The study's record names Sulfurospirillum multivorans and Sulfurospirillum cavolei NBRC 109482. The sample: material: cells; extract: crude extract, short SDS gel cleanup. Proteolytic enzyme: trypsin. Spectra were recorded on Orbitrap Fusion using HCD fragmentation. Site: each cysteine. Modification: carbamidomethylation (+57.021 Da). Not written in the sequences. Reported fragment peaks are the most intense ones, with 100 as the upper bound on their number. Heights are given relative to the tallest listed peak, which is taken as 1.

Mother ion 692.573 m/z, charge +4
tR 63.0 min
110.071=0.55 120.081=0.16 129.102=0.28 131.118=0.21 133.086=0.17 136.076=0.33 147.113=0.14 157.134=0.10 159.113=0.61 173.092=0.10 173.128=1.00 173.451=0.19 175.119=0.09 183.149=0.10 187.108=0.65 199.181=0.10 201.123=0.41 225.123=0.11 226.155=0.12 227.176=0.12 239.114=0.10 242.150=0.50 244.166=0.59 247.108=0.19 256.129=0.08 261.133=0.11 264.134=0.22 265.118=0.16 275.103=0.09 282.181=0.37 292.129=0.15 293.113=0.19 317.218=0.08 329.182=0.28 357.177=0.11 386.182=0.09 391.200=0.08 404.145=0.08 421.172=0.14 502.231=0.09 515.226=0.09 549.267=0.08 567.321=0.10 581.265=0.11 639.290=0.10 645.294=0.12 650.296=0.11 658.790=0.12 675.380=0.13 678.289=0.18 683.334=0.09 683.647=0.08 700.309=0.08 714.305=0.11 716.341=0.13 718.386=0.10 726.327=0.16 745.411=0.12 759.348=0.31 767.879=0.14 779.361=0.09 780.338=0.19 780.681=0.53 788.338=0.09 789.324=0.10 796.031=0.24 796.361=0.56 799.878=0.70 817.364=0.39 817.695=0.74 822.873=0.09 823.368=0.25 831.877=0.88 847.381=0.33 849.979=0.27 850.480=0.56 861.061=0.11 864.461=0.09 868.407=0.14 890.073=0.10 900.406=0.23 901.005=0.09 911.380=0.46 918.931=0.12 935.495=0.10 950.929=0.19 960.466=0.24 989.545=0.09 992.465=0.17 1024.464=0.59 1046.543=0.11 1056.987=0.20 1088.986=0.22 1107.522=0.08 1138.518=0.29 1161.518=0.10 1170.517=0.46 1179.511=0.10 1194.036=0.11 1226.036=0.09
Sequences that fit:
#1 VSIQYEFTHPFEQHLMNM(+15.99)QM(+15.99)PK, 95%
PTMs: oxidation on M18 and oxidation on M20; Theoretical neutral mass: 2766.2604 Da; Bond coverage: 16 of 21; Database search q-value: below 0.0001; From protein: Periplasmic component of nickel/cobalt ECF transporter, NikK (SMUL_1631, A0AA86AMC1); Protein positions: 36-57; Measured neutral mass: 2766.263 Da
What each peak is: Imm-H (110.07) | Imm-F (120.08) | y1-H2O (129.10) | Imm-Y (136.08) | y1 (147.11) | a2 (159.11) | b2 (187.11) | y2-H2O (226.16) | y2 (244.17) | b3-H2O (282.18) | int. SIQ (329.18) | int. FTH (386.18) | y3 (391.20) | int. QYE (421.17) | y4-NH3 (502.23) | int. EFTH (515.23) | y9-CH4SO++ (549.27) | y9++ (581.27) | int. PFEQH (639.29) | y10++ (645.29) | y6-CH4SO (716.34) | y17+++ (726.33) | y6 (780.34) | y18+++ (780.68) | y13-CH4SO++ (799.88) | y13-H2O++ (822.87) | y19+++ (823.37) | y13++ (831.88) | y7-CH4SO (847.38) | y20+++ (861.06) | y14-CH4SO++ (868.41) | y21+++ (890.07) | y14++ (900.41) | y7 (911.38) | y15-CH4SO++ (918.93) | y15++ (950.93) | y8-CH4SO (960.47) | y8 (1024.46) | y17-CH4SO++ (1056.99) | y17++ (1088.99) | y18-CH4SO++ (1138.52) | y9 (1161.52) | y18++ (1170.52) | y19-NH3++ (1226.04)